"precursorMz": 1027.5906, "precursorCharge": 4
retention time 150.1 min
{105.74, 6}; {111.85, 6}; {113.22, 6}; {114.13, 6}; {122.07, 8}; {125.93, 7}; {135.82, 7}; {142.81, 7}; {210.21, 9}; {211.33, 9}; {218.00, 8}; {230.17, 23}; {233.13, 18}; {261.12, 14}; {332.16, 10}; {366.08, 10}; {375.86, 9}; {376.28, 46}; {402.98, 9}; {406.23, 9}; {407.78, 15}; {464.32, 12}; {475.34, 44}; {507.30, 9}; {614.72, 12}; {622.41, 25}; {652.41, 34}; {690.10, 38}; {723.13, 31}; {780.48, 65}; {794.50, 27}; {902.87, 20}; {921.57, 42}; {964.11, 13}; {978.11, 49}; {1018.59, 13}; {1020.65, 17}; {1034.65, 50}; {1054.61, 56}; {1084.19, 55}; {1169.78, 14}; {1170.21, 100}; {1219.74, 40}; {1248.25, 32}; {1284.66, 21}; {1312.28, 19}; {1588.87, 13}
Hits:
  [TMT6plex]-K[TMT6plex]NIILEEGK[TMT6plex]EILVGDVGQTVDDPYATFVK[TMT6plex], confident, 99%
PTMs: a TMT 6/10/11-plex tag on the N-terminus, a TMT 6/10/11-plex tag on K1, a TMT 6/10/11-plex tag on K9 and a TMT 6/10/11-plex tag on K29 | Calculated mass: 4106.3326 Da | Precursor error: +0.2 ppm | Explained intensity: 83% | Bonds covered: 17 of 28 | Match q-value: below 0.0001 | Protein match: ADF-H domain-containing protein (MANF, A0ABI7ZQ15) | Position in protein: 89-117 | Taxon: Felis catus | Order taken from the database: K1-I3, L5-E6, E7-E10, G14-D15, T19-V20, P23-Y24, A25-T26
Peak assignments: 1170.21 -> b15²⁺, 780.48 -> b15³⁺, 1054.61 -> y7, 1084.19 -> b13²⁺, 1034.65 -> b12²⁺, 978.11 -> b11²⁺, 376.28 -> y1, 475.34 -> y2, 921.57 -> b10²⁺, 1219.74 -> b16²⁺, 690.10 -> b12³⁺, 652.41 -> b11³⁺, 1248.25 -> b17²⁺, 723.13 -> b13³⁺, 794.50 -> y5, 622.41 -> y3, 230.17 -> cleaved tag, 1284.66 -> y9, 1312.28 -> b18²⁺, 233.13 -> int PY-CO, 407.78 -> b3²⁺, 1169.78 -> b6, 261.12 -> int PY, 1018.59 -> b22³⁺, 464.32 -> b4²⁺, 614.72 -> b10³⁺, 332.16 -> int PYA

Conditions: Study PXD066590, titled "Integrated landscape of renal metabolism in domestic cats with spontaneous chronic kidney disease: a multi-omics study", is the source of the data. The sample comes from Felis catus. Experimental condition: material: kidney medulla. The sample was digested using trypsin. Mass spectrometer used: Orbitrap Fusion Lumos.